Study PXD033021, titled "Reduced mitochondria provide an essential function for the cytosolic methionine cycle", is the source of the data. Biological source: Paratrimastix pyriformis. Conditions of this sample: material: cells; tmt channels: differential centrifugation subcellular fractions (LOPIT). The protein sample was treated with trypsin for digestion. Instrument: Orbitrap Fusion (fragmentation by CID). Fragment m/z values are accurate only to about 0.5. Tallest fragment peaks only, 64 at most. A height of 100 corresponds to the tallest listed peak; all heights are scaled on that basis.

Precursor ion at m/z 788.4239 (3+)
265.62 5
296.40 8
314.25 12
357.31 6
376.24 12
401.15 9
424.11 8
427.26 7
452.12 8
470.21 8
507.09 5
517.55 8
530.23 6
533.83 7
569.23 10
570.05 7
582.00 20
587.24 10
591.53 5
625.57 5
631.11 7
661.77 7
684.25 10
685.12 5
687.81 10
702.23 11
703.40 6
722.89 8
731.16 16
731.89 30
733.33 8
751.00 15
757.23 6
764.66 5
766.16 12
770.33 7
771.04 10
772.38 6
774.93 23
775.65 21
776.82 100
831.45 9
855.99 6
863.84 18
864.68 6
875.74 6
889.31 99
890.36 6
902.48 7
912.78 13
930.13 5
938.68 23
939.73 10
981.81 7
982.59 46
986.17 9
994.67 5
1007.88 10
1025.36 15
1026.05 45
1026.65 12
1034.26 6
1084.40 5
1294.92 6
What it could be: {"[+42.0106]-ASLSSVDLSSLVESVADREK[+229.1629]": 0.99}
Modified residues: acetylation on the N-terminus and a TMT 6/10/11-plex tag on K20
Monoisotopic mass: 2362.2430 Da
Precursor mass error: +2.9 ppm
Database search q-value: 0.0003
From protein: Vacuolar protein sorting-associated protein 28 homolog (PAPYR_8704, A0ABQ8UBK6)
Position in protein: 2-21
Taxon: Paratrimastix pyriformis
Order not fixed by the main ion series: S2-L3, L11-V12, S14-A16, D17-E19
Ions assigned:
265.62 5 ?
296.40 8 ?
314.25 12 b(3)
357.31 6 ?
376.24 12 y(1)
401.15 9 b(4)
424.11 8 ?
427.26 7 ?
452.12 8 ?
470.21 8 b(5)-18
507.09 5 ?
517.55 8 y(7)^2
530.23 6 ?
533.83 7 ?
569.23 10 b(6)-18
570.05 7 ?
582.00 20 y(8)^2
587.24 10 b(6)
591.53 5 ?
625.57 5 ?
631.11 7 ?
661.77 7 ?
684.25 10 b(7)-18 or y(17)^3
685.12 5 ?
687.81 10 y(10)^2
702.23 11 b(7)
703.40 6 b(7) 13C
722.89 8 ?
731.16 16 ?
731.89 30 y(11)^2
733.33 8 ?
751.00 15 y(19)^3
757.23 6 ?
764.66 5 ?
766.16 12 ?
770.33 7 ?
771.04 10 ?
772.38 6 ?
774.93 23 y(12)^2
775.65 21 ?
776.82 100 y(4)
831.45 9 y(13)^2
855.99 6 ?
863.84 18 ?
864.68 6 ?
875.74 6 ?
889.31 99 y(14)^2
890.36 6 ?
902.48 7 b(9)
912.78 13 ?
930.13 5 ?
938.68 23 y(15)^2
939.73 10 ?
981.81 7 ?
982.59 46 ?
986.17 9 ?
994.67 5 b(19)^2
1007.88 10 ?
1025.36 15 ?
1026.05 45 y(17)^2
1026.65 12 ?
1034.26 6 ?
1084.40 5 ?
1294.92 6 ?